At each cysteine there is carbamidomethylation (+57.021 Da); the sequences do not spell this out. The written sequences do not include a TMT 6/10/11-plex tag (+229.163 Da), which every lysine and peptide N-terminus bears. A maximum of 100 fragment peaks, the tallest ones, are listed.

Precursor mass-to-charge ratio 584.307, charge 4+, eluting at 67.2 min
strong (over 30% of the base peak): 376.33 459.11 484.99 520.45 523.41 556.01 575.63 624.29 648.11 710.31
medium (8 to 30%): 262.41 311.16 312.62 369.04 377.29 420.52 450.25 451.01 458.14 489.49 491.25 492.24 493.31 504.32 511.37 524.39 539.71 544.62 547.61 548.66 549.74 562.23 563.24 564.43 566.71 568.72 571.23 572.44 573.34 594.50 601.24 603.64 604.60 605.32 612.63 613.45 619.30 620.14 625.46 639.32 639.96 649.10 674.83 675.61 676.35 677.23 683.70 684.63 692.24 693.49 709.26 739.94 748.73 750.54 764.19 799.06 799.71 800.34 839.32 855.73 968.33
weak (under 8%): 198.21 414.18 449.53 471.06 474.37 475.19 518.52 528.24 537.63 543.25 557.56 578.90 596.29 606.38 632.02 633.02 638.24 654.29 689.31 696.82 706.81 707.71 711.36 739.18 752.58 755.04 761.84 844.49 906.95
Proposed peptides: {"AIYDFEAAEDNELTFK": 0.99}
Modifications: only the fixed ones
Intensity explained: 33%
Backbone bonds with an ion: 9 of 15
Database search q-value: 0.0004
Source protein: Signal transducing adapter molecule 1 (STAM, Q92783)
Residues: 217-232
Taxon: Homo sapiens
Measured neutral mass: 2333.199 Da
Stretches of unproven order: A1-I2, Y3-D4, E9-L13
Interpreted peaks:
376.33	y1
377.29	y1 isotope
414.18	b2
484.99	b6++
520.45	b7++
523.41	y2
524.39	y2 isotope
556.01	b8++
624.29	y3
625.46	y3 isotope
648.11	y9++
692.24	b4
839.32	b5
968.33	b6

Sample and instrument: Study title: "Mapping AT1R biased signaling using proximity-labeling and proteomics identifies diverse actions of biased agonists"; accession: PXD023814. The sample originates from Homo sapiens. Sample details: material: cells (streptavidin-enriched proximity-labeled proteins); genotype: doxycycline-inducible AT1R-APEX overexpression; extract: biotin-streptavidin enrichment; method: TMT multiplexed labeling, Orbitrap. Cleaved with trypsin. Acquired with CID fragmentation. Fragments were measured at unit resolution, so match them within 0.5 m/z.